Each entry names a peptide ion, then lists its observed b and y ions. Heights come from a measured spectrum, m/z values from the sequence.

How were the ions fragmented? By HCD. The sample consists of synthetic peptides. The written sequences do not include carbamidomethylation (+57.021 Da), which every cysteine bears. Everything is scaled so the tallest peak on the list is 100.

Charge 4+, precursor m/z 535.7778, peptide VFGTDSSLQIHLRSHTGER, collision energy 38
<peaks>
175.119, 81.2 (y(1))
247.144, 23.8 (b(2))
361.183, 5.0 (y(3))
364.860, 3.8 (y(9)^3+)
421.715, 7.5 (y(7)^2+)
462.231, 5.0 (y(4))
478.257, 33.7 (y(8)^2+)
546.786, 65.0 (y(9)^2+)
599.290, 7.5 (y(5))
603.329, 67.5 (y(10)^2+)
667.358, 100.0 (y(11)^2+)
686.322, 18.8 (y(6))
723.900, 65.0 (y(12)^2+)
767.416, 88.8 (y(13)^2+)
810.932, 100.0 (y(14)^2+)
842.423, 5.0 (y(7))
868.445, 75.0 (y(15)^2+)
918.969, 7.5 (y(16)^2+)
947.480, 23.8 (y(17)^2+)
</peaks>

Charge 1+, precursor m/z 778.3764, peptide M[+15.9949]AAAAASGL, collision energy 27
<peaks>
189.123, 2.0 (y(2))
219.080, 32.0 (b(2))
276.155, 11.0 (y(3))
290.117, 51.0 (b(3))
347.193, 7.0 (y(4))
361.154, 81.0 (b(4))
418.230, 10.0 (y(5))
432.191, 100.0 (b(5))
489.267, 16.0 (y(6))
503.228, 72.0 (b(6))
560.304, 7.0 (y(7))
590.260, 30.0 (b(7))
647.282, 11.0 (b(8))
</peaks>

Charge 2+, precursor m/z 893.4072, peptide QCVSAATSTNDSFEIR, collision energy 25
<peaks>
175.119, 12.5 (y(1))
289.096, 50.0 (b(2))
388.165, 37.5 (b(3))
651.346, 25.0 (y(5))
880.416, 25.0 (y(7))
981.464, 37.5 (y(8))
1068.496, 87.5 (y(9))
1169.543, 100.0 (y(10))
1240.580, 75.0 (y(11))
1311.618, 25.0 (y(12))
1398.650, 50.0 (y(13))
1497.718, 12.5 (y(14))
</peaks>